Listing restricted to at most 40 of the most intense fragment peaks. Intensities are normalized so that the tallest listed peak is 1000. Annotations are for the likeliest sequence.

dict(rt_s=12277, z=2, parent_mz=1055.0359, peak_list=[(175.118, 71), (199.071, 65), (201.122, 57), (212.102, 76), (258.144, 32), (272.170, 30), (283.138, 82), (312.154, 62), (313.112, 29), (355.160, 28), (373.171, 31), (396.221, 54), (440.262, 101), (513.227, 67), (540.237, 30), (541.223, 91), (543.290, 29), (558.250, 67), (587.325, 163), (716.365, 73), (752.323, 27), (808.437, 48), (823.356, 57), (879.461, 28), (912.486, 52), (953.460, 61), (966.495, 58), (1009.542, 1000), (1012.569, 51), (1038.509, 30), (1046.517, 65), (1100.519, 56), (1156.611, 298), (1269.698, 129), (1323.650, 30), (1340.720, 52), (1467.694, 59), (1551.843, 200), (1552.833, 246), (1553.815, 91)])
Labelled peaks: y1 +R at 175.12, y2 +P at 272.17, y4 +PA at 440.26, y5 +F at 587.33, y6 +E at 716.37, y8 +PV at 912.49, y9 +P at 1009.54, y10 +F at 1156.61, y11 +L at 1269.70, y12 +A at 1340.72, y14 +PN at 1551.84, b3 +SGI at 258.14, b4 +D at 373.17, b6 +AN at 558.25, b10 at 953.46, b11 +F at 1100.52, b4-H2O at 355.16, b6-H2O at 540.24, b6-NH3 at 541.22, b8-NH3 at 752.32, b9-NH3 at 823.36, precursor-NH3++ at 1046.52, int NP at 212.10, int ANP at 283.14, int PNAL at 396.22, int PNALF at 543.29, y14 13C at 1552.83
Best hit: SGIDANPNALFPPVEFPAPR
Confidence: 99%
Not ruled out: n/a
PTMs: none | Mass error: -5.6 ppm | Cleavages seen: 13 of 19 | Stretches of unproven order: S1-I3, A5-N6, P7-N8, P13-V14, P17-A18

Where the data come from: The origin of the sample is Homo sapiens. How were the ions fragmented? By HCD.